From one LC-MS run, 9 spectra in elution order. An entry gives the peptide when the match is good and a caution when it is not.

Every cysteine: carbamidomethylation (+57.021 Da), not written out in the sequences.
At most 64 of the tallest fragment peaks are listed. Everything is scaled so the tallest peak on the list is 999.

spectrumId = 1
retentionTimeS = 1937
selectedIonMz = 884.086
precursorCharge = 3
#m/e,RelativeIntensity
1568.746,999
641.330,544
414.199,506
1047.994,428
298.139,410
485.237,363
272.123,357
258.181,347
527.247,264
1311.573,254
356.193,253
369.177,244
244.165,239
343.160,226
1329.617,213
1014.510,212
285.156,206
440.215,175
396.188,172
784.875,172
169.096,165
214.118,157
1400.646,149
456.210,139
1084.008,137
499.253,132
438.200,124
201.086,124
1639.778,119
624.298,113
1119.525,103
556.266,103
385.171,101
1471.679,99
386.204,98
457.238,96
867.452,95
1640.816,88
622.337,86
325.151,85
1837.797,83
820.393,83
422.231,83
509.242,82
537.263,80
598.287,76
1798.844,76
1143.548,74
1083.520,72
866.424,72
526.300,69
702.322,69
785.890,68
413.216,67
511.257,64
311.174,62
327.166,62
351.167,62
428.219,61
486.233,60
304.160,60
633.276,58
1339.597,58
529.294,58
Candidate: AAEAAAAPAESAAPAAGEEPSKE(me)EGEPK
Conf.: less likely, 30%
Could also be: AAEAAAAPAESAAPAAGEEPSKEE(me)GEPK [less likely, 30%]; AAEAAAAPAESAAPAAGEEPSKEEGE(me)PK [less likely, 30%]
Explained peaks for the leading candidate: 169.096 -> int. AP, 201.086 -> int. AE, 214.118 -> int. AAA, 244.165 -> y2, 272.123 -> b3, 285.156 -> int. AAAA, 298.139 -> int. PAE, 311.174 -> int. AAAP, 325.151 -> b4-H2O, 327.166 -> int. SAAP, 343.160 -> b4, 369.177 -> int. APAE, 385.171 -> int. PAES, 386.204 -> a5, 396.188 -> b5-H2O, 414.199 -> b5, 456.210 -> int. PAESA, 457.238 -> a6, 485.237 -> b6, 527.247 -> int. PAESAA, 556.266 -> b7, 702.322 -> y6, 784.875 -> y15++, 820.393 -> y16++, 1014.510 -> y9, 1047.994 -> y21++, 1083.520 -> y22++, 1143.548 -> y10, 1329.617 -> y12, 1400.646 -> y13, 1471.679 -> y14, 1568.746 -> y15, 1639.778 -> y16

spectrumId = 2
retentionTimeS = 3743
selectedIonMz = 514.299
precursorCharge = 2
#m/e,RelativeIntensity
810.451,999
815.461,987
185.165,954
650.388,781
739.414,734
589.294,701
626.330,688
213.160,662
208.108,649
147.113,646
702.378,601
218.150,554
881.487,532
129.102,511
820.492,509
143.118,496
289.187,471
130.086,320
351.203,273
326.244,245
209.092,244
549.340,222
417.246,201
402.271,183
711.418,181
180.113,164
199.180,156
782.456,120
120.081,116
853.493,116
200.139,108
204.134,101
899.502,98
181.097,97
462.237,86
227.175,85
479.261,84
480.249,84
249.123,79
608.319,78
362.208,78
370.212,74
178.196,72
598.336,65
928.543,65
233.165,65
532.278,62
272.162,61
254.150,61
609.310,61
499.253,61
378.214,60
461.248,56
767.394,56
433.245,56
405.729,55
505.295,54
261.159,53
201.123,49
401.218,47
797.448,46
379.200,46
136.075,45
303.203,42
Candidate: not identified

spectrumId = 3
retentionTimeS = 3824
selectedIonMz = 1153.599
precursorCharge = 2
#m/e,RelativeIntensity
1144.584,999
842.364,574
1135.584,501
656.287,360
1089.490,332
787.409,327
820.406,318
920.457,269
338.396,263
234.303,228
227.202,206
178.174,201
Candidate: VPVNWSHVNKPPYPALGGNMK with an M+1 precursor
Conf.: about even, 60%
Explained peaks: 787.409 -> y8, 820.406 -> b7, 1144.584 -> y11

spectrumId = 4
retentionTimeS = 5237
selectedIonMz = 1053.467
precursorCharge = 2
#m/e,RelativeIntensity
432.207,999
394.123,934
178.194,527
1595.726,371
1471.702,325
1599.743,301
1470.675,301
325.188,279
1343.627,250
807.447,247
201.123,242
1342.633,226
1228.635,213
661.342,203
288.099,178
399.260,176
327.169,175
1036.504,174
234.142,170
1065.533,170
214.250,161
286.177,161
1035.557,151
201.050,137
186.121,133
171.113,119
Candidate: YDDIEGANYFQQ(deam)ANELSK
Conf.: less likely, 35%
Could also be: YDDIEGANYFQ(deam)QANELSK [less likely, 25%]; YDDIEGANYFQQAN(deam)ELSK [less likely, 15%]; YDDIEGAN(deam)YFQQANELSK [less likely, 10%]
Explained peaks for the leading candidate: 234.142 -> y2, 394.123 -> b3, 661.342 -> y6, 1065.533 -> y9, 1342.633 -> y11, 1343.627 -> y11 isotope, 1470.675 -> y13, 1599.743 -> y14

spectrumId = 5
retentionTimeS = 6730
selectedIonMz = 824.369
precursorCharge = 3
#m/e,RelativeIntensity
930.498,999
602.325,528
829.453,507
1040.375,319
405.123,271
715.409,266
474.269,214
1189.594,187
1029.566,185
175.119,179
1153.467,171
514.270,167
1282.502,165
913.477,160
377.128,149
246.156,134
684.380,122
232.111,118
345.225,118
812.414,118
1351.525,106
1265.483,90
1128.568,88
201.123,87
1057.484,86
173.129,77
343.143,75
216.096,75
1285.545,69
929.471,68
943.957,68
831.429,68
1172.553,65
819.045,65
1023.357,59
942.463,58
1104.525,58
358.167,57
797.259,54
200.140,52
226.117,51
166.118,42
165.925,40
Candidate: CNFYDN(-nh3)KDLECVTNLQEVAR
Conf.: about even, 40%
Could also be: CN(-nh3)FYDNKDLECVTNLQEVAR [less likely, 30%]
Explained peaks for the leading candidate: 173.129 -> int. VT-CO, 175.119 -> y1, 201.123 -> int. VT, 216.096 -> int. TN, 226.117 -> int. N(-nh3)K, 246.156 -> y2, 345.225 -> y3, 405.123 -> b3-NH3, 474.269 -> y4, 602.325 -> y5, 715.409 -> y6, 797.259 -> b6, 829.453 -> y7, 913.477 -> y8-NH3, 930.498 -> y8, 943.957 -> y16++, 1023.357 -> b8-NH3, 1029.566 -> y9, 1040.375 -> b8, 1153.467 -> b9, 1189.594 -> y10, 1265.483 -> b10-NH3, 1282.502 -> b10

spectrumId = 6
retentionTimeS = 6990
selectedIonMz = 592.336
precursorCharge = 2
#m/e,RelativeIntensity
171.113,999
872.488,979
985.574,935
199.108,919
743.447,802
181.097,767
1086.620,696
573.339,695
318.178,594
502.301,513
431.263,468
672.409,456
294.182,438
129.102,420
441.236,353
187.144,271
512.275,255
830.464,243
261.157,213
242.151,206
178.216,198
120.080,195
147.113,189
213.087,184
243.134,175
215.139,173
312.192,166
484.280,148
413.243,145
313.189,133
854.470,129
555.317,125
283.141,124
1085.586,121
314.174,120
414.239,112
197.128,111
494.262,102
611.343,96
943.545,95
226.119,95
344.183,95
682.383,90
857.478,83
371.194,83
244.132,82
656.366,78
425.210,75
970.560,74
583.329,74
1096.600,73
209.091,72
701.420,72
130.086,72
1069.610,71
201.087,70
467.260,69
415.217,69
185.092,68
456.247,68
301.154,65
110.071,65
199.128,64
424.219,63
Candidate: PTLEAVAALGNK
Conf.: almost certain, 99%
Explained peaks: 129.102 -> y1-H2O, 130.086 -> y1-NH3, 147.113 -> y1, 171.113 -> a2, 181.097 -> b2-H2O, 187.144 -> int. TL-CO, 197.128 -> int. TL-H2O, 199.108 -> b2, 201.087 -> int. EA, 215.139 -> int. TL, 242.151 -> int. AVA, 243.134 -> int. LE, 244.132 -> y2-NH3, 261.157 -> y2, 294.182 -> b3-H2O, 301.154 -> y3-NH3, 312.192 -> b3, 313.189 -> int. AVAA, 314.174 -> int. LEA, 318.178 -> y3, 344.183 -> int. TLE, 371.194 -> int. EAVA, 413.243 -> a4, 414.239 -> y4-NH3, 415.217 -> int. TLEA, 431.263 -> y4, 441.236 -> b4, 484.280 -> y10-H2O++, 494.262 -> b5-H2O, 502.301 -> y5, 512.275 -> b5, 573.339 -> y6, 611.343 -> b6, 672.409 -> y7, 682.383 -> b7, 743.447 -> y8, 854.470 -> y9-H2O, 872.488 -> y9, 985.574 -> y10, 1086.620 -> y11

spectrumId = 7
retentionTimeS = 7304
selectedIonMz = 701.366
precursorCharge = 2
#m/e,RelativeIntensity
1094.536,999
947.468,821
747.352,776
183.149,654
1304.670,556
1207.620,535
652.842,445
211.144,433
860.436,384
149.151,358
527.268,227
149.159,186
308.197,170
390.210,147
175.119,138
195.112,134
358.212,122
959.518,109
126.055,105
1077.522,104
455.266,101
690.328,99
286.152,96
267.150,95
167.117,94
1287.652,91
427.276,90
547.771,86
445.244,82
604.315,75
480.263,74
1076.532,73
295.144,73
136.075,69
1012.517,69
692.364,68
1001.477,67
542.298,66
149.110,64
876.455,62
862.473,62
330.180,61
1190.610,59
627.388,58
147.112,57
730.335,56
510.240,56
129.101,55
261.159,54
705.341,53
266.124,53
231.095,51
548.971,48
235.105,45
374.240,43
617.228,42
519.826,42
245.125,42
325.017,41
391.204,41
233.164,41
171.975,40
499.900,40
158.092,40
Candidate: PPLFSLGYHQSR
Conf.: almost certain, 99%
Explained peaks: 136.075 -> Y immonium, 158.092 -> y1-NH3, 167.117 -> a2, 175.119 -> y1, 183.149 -> int. PL-CO, 195.112 -> b2, 211.144 -> int. PL, 233.164 -> int. LF-CO, 235.105 -> int. FS, 245.125 -> y2-NH3, 261.159 -> int. LF, 266.124 -> int. HQ, 308.197 -> b3, 358.212 -> int. PLF, 390.210 -> y3, 445.244 -> int. PLFS, 455.266 -> b4, 510.240 -> y4-NH3, 527.268 -> y4, 542.298 -> b5, 547.771 -> y9++, 604.315 -> y10++, 652.842 -> y11++, 690.328 -> y5, 692.364 -> p-H2O++, 747.352 -> y6, 860.436 -> y7, 947.468 -> y8, 1012.517 -> b9, 1076.532 -> y9-H2O, 1094.536 -> y9, 1207.620 -> y10, 1287.652 -> y11-NH3, 1304.670 -> y11

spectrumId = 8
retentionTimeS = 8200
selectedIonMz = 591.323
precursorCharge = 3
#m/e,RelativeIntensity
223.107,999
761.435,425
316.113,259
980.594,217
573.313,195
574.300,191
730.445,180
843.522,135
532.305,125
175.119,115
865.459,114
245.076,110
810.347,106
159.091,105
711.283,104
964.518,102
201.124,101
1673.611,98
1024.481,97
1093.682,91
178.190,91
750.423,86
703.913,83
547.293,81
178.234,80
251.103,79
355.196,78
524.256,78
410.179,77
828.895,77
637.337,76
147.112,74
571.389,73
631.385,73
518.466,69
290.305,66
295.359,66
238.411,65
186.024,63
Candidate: SYDEAILHLVVAGLGSK
Conf.: almost certain, 99%
Explained peaks: 147.112 -> y1, 223.107 -> a2, 245.076 -> int. DE, 251.103 -> b2, 316.113 -> int. DEA, 532.305 -> y6, 631.385 -> y7, 703.913 -> y14++, 730.445 -> y8, 761.435 -> y15++, 843.522 -> y9, 980.594 -> y10, 1093.682 -> y11

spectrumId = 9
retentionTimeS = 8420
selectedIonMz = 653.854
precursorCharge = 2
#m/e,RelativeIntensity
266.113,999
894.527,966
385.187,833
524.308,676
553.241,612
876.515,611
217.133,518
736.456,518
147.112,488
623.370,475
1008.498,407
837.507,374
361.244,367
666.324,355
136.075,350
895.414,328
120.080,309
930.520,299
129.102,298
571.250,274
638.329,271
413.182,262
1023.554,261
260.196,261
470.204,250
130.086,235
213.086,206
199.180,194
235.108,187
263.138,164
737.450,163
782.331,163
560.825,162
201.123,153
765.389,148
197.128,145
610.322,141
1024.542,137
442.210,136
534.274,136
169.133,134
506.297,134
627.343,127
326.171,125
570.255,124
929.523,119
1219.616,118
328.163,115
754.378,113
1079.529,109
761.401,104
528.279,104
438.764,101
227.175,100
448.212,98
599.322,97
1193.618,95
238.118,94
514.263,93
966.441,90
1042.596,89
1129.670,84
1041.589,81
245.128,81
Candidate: (pyro)-EGPFGTLVYTIK
Conf.: more likely than not, 75%
Explained peaks: 120.080 -> F immonium, 129.102 -> y1-H2O, 130.086 -> y1-NH3, 136.075 -> Y immonium, 147.112 -> y1, 217.133 -> int. PF-CO, 238.118 -> a3, 245.128 -> int. PF, 260.196 -> y2, 263.138 -> int. VY, 266.113 -> b3, 361.244 -> y3, 385.187 -> a4, 413.182 -> b4, 438.764 -> y8-H2O++, 442.210 -> a5, 470.204 -> b5, 506.297 -> y4-H2O, 524.308 -> y4, 553.241 -> b6-H2O, 560.825 -> y10-H2O++, 571.250 -> b6, 623.370 -> y5, 666.324 -> b7-H2O, 736.456 -> y6, 765.389 -> b8-H2O, 837.507 -> y7, 876.515 -> y8-H2O, 894.527 -> y8, 1041.589 -> y9, 1042.596 -> y9 isotope

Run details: The origin of the sample is Homo sapiens. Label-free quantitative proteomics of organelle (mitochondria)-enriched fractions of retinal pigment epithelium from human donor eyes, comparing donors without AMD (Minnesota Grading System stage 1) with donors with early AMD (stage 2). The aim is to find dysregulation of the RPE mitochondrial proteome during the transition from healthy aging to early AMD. Sample details: material: retinal pigment epithelium, organelle-enriched fraction; clinical group: early AMD (Minnesota Grading System stage 2). Digestion protease: trypsin. Spectra were acquired on Orbitrap Fusion Lumos.